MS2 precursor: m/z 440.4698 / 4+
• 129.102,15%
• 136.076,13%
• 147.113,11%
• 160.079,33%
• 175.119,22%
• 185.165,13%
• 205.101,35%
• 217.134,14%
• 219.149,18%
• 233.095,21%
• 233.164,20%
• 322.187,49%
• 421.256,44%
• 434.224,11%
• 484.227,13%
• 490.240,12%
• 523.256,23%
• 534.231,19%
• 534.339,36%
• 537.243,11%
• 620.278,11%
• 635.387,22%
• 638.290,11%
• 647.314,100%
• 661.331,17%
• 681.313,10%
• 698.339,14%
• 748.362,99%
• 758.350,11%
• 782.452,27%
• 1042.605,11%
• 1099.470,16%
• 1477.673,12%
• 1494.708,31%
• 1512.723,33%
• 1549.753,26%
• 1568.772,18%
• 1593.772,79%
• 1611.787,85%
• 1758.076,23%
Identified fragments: y1 +K (147.11), y4 +TGE (434.22), y13 (1512.72), y14 +V (1611.79), b5 (661.33), b9 (1099.47), y1-H2O (129.10), y6-NH3++ (322.19), y9-H2O++ (484.23), y13-H2O (1494.71), y14-H2O (1593.77), a2 (219.15)
Suggested sequence: FVREELGTELLTGEK with a calcium ion in place of two protons (+37.947 Da); the site is not settled
Assignment confidence: toss-up, 40%
Next best: none
Precursor neutral mass: 1757.850 Da

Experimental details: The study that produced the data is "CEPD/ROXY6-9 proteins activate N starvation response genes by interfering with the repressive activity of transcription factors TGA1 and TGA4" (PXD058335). The specimen is from Arabidopsis thaliana. Conditions of this sample: strain: Col-0; material: root; treatment: biotin 150 µM, 1 h; extract: streptavidin pull-down of biotinylated proteins. Enzymatic digestion was performed using trypsin. The measurements were made on Q Exactive HF. The software merged each recognised isotope cluster into one peak at charge 1.